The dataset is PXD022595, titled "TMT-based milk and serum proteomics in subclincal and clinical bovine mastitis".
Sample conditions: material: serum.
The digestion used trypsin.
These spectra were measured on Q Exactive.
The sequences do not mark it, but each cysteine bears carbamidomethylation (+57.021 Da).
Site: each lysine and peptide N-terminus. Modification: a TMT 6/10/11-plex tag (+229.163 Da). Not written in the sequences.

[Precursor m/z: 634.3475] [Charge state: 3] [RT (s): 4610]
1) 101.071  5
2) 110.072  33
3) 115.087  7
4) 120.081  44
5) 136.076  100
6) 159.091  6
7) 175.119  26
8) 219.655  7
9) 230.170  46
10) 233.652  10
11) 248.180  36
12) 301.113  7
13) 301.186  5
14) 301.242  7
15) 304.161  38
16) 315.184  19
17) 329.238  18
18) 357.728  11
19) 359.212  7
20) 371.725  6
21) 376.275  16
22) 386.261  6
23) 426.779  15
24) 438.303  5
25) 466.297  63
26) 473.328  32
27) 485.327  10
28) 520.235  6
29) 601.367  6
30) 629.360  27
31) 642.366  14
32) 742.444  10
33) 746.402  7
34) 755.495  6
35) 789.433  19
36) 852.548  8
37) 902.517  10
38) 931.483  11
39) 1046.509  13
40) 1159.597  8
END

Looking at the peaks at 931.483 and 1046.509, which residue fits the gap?
Measured gap 115.026 versus residue mass 115.027: a match to asparagine (N) with deamidation.

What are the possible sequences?
VHYILN(deam)GQILTDER, near certain

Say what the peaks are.
Imm-Q	101.07
Imm-H	110.07
Imm-Y	136.08
y1	175.12
whole tag	230.17
b2++	233.65
int N(deam)GQ	301.11
a1	301.24
y2	304.16
b3++	315.18
b1	329.24
b4++	371.73
a2	438.30
b2	466.30
y4	520.24
a3	601.37
b3	629.36
b4	742.44
y6	746.40
y8	931.48
y9	1046.51
y10	1159.60

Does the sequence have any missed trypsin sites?
None present.